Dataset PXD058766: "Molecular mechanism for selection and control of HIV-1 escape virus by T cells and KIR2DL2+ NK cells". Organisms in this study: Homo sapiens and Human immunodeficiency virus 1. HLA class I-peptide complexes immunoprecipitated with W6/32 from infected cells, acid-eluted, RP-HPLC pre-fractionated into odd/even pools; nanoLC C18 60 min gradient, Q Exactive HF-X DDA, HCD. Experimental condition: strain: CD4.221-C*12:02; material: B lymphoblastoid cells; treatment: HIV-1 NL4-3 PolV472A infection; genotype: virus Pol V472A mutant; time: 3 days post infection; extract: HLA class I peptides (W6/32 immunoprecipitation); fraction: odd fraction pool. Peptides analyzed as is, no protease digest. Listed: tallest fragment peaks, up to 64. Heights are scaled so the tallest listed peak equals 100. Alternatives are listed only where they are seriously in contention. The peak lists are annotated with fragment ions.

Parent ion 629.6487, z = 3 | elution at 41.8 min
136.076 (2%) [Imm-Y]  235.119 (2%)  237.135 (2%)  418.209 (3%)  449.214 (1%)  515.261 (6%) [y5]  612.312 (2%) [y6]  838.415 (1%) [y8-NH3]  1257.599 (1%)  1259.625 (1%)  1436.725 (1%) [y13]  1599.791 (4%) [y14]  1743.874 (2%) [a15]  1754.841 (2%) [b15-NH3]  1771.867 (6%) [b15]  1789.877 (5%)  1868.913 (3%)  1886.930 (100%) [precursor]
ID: MRYFFTSVSRPGRGEP, 90%
Monoisotopic mass: 1885.9257 Da | Protein match: HLA class I histocompatibility antigen, A alpha chain (HLA-A, P04439) | Location: 29-44 | Species: Homo sapiens | Observed mass: 1885.924 Da